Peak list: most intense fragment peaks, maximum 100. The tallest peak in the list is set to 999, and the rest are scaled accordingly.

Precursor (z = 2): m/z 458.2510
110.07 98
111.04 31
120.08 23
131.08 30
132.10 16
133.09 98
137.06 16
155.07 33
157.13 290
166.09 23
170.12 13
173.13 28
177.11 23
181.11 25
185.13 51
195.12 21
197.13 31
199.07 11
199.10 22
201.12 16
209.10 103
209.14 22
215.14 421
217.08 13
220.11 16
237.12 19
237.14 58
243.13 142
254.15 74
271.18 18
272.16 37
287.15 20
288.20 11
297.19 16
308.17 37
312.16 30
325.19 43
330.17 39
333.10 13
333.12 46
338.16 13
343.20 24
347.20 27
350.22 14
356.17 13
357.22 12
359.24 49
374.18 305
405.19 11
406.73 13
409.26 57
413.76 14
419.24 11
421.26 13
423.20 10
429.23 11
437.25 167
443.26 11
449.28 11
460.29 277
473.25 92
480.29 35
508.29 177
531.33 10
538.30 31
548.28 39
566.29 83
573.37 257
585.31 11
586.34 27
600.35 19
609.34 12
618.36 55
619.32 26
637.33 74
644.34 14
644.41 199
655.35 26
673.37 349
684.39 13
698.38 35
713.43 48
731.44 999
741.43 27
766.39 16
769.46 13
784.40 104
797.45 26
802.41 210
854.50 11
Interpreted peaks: 166.09 (y1 +F), 237.12 (y2 +A), 374.18 (y3 +H), 473.25 (y4 +V), 586.34 (y5 +I), 673.37 (y6 +S), 802.41 (y7 +E), 243.13 (b2 +IE), 330.17 (b3 +S), 356.17 (y3-H2O), 655.35 (y6-H2O), 784.40 (y7-H2O), 312.16 (b3-H2O), 215.14 (a2), 308.17 (internal VHA), 350.22 (internal IVH), 421.26 (internal IVHA), 429.23 (internal ESIV), 437.25 (internal SIVH), 110.07 (imm(H)), 120.08 (imm(F))
Call: IESIVHAF (confidence 99%)
Modifications: none | Molecular formula: C43H66N10O12 | Matched intensity: 35% | Bond coverage: 7 of 7 | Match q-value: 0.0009 | Protein match: Peroxisomal membrane protein PEX13 (PEX13, Q92968) | Position in protein: 133-140 | Observed mass: 914.487 Da | Residues whose order the peaks leave open: none
Apparently also in the isolation window: ALSALTARL (2+), giving 132.10 (y1), 185.13 (b2), 272.16 (b3), 288.20 (y2), 343.20 (b4), 359.24 (y3), 460.29 (y4), 573.37 (y5), 644.41 (y6), 731.44 (y7)

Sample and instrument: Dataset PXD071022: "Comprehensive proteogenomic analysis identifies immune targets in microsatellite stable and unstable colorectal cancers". The sample material stems from Homo sapiens. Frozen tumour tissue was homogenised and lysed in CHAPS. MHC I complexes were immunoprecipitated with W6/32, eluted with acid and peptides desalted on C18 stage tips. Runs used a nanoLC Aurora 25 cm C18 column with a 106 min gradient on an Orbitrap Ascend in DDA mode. Recorded for this sample: material: primary tumor tissue (large intestine); clinical group: colorectal adenocarcinoma; extract: HLA class I peptides (W6/32 immunoprecipitation). Enzyme field: none; sample not digested. Note that the instrument was Orbitrap Ascend.